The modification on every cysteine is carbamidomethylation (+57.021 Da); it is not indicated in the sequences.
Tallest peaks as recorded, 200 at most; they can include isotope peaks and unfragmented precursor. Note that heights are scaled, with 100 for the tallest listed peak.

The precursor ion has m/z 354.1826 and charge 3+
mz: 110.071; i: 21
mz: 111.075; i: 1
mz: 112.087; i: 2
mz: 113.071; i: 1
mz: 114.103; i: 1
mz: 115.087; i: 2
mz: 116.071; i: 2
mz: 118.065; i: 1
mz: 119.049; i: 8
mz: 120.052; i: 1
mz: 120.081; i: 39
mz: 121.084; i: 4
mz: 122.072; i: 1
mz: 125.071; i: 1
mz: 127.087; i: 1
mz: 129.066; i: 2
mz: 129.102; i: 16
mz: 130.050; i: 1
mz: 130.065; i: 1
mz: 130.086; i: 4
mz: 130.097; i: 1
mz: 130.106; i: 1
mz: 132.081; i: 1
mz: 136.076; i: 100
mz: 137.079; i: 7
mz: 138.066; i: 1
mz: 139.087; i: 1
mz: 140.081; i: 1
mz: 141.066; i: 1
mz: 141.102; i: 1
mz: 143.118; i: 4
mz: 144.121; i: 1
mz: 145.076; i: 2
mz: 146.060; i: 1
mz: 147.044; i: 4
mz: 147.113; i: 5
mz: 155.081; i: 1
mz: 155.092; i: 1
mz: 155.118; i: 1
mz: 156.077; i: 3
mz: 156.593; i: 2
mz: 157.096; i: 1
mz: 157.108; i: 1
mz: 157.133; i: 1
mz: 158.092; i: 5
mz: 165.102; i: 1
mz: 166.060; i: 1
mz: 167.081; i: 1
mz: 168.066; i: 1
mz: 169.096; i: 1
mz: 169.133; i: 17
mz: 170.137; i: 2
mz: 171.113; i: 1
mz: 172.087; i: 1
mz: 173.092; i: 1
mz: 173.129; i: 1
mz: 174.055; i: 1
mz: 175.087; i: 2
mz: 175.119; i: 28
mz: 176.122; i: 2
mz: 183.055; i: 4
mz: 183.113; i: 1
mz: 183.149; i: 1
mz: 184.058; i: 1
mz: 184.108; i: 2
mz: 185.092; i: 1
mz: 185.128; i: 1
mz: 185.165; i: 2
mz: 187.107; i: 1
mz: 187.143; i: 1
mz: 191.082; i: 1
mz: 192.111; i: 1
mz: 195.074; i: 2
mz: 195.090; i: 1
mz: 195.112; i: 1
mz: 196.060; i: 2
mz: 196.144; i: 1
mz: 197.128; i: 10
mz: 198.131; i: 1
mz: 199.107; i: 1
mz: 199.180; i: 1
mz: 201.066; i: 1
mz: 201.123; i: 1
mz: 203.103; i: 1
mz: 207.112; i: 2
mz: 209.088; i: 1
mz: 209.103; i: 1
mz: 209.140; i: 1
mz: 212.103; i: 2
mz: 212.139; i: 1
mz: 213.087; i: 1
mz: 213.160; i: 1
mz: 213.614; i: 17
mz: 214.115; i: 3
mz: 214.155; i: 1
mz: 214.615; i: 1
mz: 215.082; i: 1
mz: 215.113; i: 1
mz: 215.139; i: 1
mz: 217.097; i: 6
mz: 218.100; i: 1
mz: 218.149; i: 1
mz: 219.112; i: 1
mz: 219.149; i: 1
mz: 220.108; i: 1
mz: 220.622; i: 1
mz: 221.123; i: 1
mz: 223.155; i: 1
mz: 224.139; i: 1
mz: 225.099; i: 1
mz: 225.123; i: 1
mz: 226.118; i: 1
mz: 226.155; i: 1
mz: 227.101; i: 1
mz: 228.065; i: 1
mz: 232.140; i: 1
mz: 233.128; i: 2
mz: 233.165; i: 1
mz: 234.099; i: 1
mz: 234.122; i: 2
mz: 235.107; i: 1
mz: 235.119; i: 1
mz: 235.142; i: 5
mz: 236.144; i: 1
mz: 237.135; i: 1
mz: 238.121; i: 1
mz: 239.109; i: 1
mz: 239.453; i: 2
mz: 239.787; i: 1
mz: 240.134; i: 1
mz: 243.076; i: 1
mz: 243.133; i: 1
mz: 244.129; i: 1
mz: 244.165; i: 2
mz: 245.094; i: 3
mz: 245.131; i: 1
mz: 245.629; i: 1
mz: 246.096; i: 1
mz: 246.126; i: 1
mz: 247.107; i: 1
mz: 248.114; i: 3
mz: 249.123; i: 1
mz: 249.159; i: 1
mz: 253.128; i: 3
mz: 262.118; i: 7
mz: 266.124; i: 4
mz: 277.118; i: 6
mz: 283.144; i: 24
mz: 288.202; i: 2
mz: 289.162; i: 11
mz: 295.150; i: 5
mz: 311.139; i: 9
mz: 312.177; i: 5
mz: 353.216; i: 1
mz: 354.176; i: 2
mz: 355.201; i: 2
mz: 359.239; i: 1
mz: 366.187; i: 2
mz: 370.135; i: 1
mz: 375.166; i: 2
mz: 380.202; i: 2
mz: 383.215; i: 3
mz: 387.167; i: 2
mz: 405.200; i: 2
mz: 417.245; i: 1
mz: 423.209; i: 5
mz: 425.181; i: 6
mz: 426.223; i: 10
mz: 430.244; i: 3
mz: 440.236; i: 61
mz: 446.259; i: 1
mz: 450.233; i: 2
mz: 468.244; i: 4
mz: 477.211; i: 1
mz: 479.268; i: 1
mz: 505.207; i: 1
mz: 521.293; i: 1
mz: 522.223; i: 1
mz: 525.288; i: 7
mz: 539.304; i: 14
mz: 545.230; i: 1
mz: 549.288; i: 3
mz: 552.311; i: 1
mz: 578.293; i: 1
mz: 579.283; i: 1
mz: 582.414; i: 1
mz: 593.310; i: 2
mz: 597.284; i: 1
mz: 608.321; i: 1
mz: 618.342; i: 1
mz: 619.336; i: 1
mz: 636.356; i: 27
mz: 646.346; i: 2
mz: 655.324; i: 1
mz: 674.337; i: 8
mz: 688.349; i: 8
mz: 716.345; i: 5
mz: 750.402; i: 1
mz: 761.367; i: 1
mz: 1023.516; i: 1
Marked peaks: y1 at 175.119; y2 at 312.177; y2 2+ at 156.593; y3 at 383.215; y3 2+ at 192.111; y4 at 440.236; y4 2+ at 220.622; y5 at 539.304; y6 at 636.356; y7 at 750.402; b2 at 311.139; b3 at 425.181; y1-H2O at 157.108; y1-NH3 at 158.092; y2-NH3 at 295.150; y3-NH3 at 366.187; y4-NH3 at 423.209; y6-NH3 at 619.336; b4-NH3 at 505.207; a2 at 283.144; int. GA at 129.066; int. VG-CO at 129.102; int. VG at 157.096; int. PV-CO at 169.133; int. NP-CO at 184.108; int. PV at 197.128; int. AH at 209.103; int. NP at 212.103; int. FN-CO at 234.122; int. FN at 262.118; int. GAH at 266.124; imm. H at 110.071; imm. R-NH3 at 112.087; imm. F at 120.081; imm. Y at 136.076; imm. H isotope at 111.075; imm. F isotope at 121.084; imm. Y isotope at 137.079; int. PV-CO isotope at 170.137; y1 isotope at 176.122; int. PV isotope at 198.131; y4 2+ isotope at 221.123
Proposed peptide: YFNPVGAHR
Estimated confidence: near certain, 99%
Next best: n/a
Modified residues: none
Elemental formula: C49H69N15O12
Bonds covered: 7 of 8
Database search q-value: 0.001
Precursor neutral mass: 1059.526 Da
Residues whose order the peaks leave open: Y1-F2

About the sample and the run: Species in the dataset: Spodoptera frugiperda and Trichoplusia ni. Experimental condition: strain: Sf21; material: cells; extract: tryptic peptides, high pH reversed-phase prefractionated; method: MaxQuant Andromeda peak list, HCD FTMS. The enzyme used for digestion was trypsin. The peak lists were processed by MaxQuant, which moves fragments of known charge to their 1+ m/z.